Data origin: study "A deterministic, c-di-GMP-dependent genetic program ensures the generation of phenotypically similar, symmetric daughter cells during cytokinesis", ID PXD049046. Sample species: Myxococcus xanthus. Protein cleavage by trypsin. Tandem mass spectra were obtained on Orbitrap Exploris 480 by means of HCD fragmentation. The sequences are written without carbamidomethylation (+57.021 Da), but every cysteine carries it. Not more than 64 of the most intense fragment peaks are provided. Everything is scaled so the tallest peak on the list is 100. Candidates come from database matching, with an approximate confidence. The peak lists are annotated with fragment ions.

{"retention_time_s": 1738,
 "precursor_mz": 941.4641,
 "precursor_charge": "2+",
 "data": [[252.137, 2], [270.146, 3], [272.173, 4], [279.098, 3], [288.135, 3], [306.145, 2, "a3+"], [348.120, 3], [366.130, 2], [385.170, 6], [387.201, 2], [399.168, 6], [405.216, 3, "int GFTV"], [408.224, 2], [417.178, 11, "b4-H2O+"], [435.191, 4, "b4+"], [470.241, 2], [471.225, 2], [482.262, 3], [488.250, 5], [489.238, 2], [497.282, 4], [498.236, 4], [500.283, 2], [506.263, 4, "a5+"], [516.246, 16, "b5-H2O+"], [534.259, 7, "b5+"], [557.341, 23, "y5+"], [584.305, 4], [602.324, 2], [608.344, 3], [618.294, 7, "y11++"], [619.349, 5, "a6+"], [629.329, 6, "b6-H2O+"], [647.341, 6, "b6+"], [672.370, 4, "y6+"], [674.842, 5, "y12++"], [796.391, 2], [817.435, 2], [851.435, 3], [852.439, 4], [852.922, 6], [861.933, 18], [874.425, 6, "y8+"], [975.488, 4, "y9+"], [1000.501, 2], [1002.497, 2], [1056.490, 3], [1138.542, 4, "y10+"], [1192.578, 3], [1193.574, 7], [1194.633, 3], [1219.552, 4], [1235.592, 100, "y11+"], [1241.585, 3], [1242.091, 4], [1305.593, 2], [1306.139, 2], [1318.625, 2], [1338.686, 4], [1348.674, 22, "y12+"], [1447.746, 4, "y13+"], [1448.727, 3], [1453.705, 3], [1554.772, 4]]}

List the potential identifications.
EGFTVLPYTSDDPITAR
Confidence: near certain

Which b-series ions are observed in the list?
b4, b5 and b6.

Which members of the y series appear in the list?
y5, y6, y8, y9, y10, y11, y12 and y13.